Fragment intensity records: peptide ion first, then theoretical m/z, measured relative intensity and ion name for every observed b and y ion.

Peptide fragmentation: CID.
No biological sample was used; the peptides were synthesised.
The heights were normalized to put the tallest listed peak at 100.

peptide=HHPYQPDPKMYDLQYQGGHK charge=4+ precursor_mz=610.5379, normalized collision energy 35
176.096 1 y5^3
179.085 1 b4^3
186.593 1 b3^2
230.450 1 y6^3
254.122 2 b6^3
268.124 1 b4^2
273.137 1 y7^3
275.125 11 b2
284.172 1 y2
332.154 8 b5^2
341.193 2 y3
345.172 4 y6^2
349.174 1 y9^3
367.514 1 b9^3
372.178 1 b3
398.215 6 y4
409.201 3 y7^2
411.194 1 b10^3
438.193 5 b7^2
447.208 1 y11^3
465.549 10 b11^3
465.743 10 y8^2
489.906 3 y12^3
503.891 3 b12^3
522.257 100 y13^3
526.273 8 y5
535.241 6 b4
541.586 3 b13^3
550.767 3 b9^2
560.600 4 y14^3
584.272 7 b14^3
604.788 1 y10^2
616.287 1 b10^2
635.637 4 y16^3
638.626 1 b15^3
663.300 6 b5
670.309 7 y11^2
689.337 15 y6
697.819 2 b11^2
700.320 2 b17^3
719.327 3 b18^3
722.342 45 y18^3
734.356 2 y12^2
755.333 15 b12^2
760.353 6 b6
765.013 2 b19^3
782.882 19 y13^2
811.875 10 b13^2
817.395 4 y7
875.379 34 b7
875.904 34 b14^2
888.922 15 y15^2
930.479 1 y8
952.952 1 y16^2
957.436 2 b15^2
972.432 1 b8
1034.483 1 y17^2
1045.506 1 y9
1083.010 1 y18^2
1208.569 1 y10
1339.610 1 y11

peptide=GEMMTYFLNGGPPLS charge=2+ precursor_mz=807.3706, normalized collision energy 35
316.187 1 y3
318.112 4 b3
413.239 14 y4
449.152 9 b4
470.261 2 y5
527.282 10 y6
550.200 11 b5
641.325 34 y7
713.263 64 b6
754.409 90 y8
860.332 52 b7
901.478 100 y9
973.416 35 b8
1064.541 24 y10
1087.459 17 b9
1144.480 2 b10
1165.589 28 y11
1201.502 13 b11
1296.629 6 y12
1298.554 1 b12
1395.607 1 b13
1427.670 1 y13
1508.691 1 b14

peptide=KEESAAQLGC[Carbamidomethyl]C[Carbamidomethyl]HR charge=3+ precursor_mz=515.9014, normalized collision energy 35
156.593 1 y2^2
175.119 5 y1
236.608 1 y3^2
237.613 1 b4^2
258.145 2 b2
308.650 5 b6^2
312.178 5 y2
316.623 7 y4^2
345.134 15 y5^2
372.680 7 b7^2
387.187 2 b3
401.676 22 y6^2
429.222 4 b8^2
457.733 11 b9^2
465.705 5 y7^2
472.209 12 y3
474.219 3 b4
501.224 5 y8^2
536.742 3 y9^2
537.748 1 b10^2
545.257 10 b5
580.258 13 y10^2
616.294 19 b6
617.763 5 b11^2
632.239 24 y4
644.780 39 y11^2
686.293 7 b12^2
689.261 75 y5
709.301 100 y12^2
744.352 32 b7
802.345 23 y6
857.436 4 b8
914.458 3 b9
930.403 3 y7
1001.440 1 y8
1072.478 1 y9
1074.488 1 b10
1159.510 1 y10

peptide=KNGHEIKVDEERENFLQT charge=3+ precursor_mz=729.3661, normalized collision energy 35
219.116 1 b4^2
243.145 1 b2
248.124 2 y2
300.167 1 b3
340.180 1 b6^2
361.208 1 y3
404.227 1 b7^2
437.226 1 b4
453.761 1 b8^2
454.235 1 y7^2
508.277 1 y4
511.275 4 b9^2
566.268 2 b5
575.796 2 b10^2
583.278 1 y9^2
622.320 1 y5
640.318 2 b11^2
679.352 4 b6
690.326 100 y11^2
718.368 4 b12^2
751.362 1 y6
754.373 1 y12^2
782.889 2 b13^2
807.447 1 b7
810.915 1 y13^2
839.911 6 b14^2
875.436 1 y14^2
906.516 3 b8
907.463 1 y7
913.445 19 b15^2
969.987 62 b16^2
972.477 4 y16^2
1021.543 2 b9
1029.498 9 y17^2
1034.016 12 b17^2
1036.506 1 y8
1150.585 1 b10
1165.548 1 y9
1279.628 1 b11
1280.575 1 y10
1379.644 1 y11
1507.739 1 y12

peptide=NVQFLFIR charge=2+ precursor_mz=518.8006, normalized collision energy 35
175.119 4 y1
214.119 21 b2
274.681 1 y4^2
288.203 10 y2
342.177 13 b3
348.216 1 y5^2
412.245 12 y6^2
435.271 25 y3
461.779 10 y7^2
489.246 10 b4
548.355 13 y4
602.330 15 b5
695.424 35 y5
749.398 7 b6
823.482 100 y6
862.482 8 b7
922.551 1 y7

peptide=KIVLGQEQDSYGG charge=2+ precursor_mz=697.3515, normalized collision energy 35
242.186 4 b2
296.124 17 y3
320.213 1 b6^2
341.255 41 b3
383.156 6 y4
448.764 1 b8^2
454.339 45 b4
498.183 6 y5
506.277 1 b9^2
511.360 16 b5
549.793 21 b10^2
626.242 14 y6
631.325 98 b11^2
639.419 39 b6
659.836 98 b12^2
755.284 28 y7
768.461 22 b7
883.343 10 y8
896.520 28 b8
940.364 55 y9
1011.547 27 b9
1053.448 100 y10
1098.579 68 b10
1152.517 21 y11
1261.642 11 b11
1265.601 1 y12